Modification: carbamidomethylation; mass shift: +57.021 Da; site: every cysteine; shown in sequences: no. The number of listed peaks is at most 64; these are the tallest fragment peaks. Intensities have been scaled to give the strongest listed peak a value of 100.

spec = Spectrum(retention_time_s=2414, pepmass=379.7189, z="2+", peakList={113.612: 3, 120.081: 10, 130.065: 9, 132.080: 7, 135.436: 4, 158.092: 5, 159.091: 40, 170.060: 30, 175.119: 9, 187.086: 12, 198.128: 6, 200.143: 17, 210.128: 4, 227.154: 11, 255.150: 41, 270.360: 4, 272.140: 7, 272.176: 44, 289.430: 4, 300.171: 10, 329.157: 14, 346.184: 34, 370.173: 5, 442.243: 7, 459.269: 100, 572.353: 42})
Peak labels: 459.269 -> y5, 272.176 -> a2, 572.353 -> y6, 159.091 -> imm(W), 346.184 -> y4, 329.157 -> y4-NH3, 300.171 -> b2, 175.119 -> y1, 442.243 -> y5-NH3, 272.140 -> y3-NH3, 158.092 -> y1-NH3
Proposed sequence: WLIGGGR (prob. 99%)
Calculated mass: 757.4235 Da
Precursor mass error: -0.3 ppm
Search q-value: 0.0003
Source protein: WD repeat-containing protein 41 (WDR41, Q9HAD4)
Position in protein: 4-10
Measured neutral mass: 757.423 Da

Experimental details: Sample organism: Homo sapiens. Experimental condition: strain: HAP1; material: cells; genotype: ADO knockout, transfected with JUNB-FLAG plasmid; health: chronic myelogenous leukemia derived cell line; treatment: non-targeting control siRNA; dose: 25 nM siRNA; medium: IMDM; extract: JUNB-FLAG immunoprecipitation (Flag-Trap), Arg-C digest. For these measurements the instrument was Orbitrap Eclipse and fragmentation was done by HCD.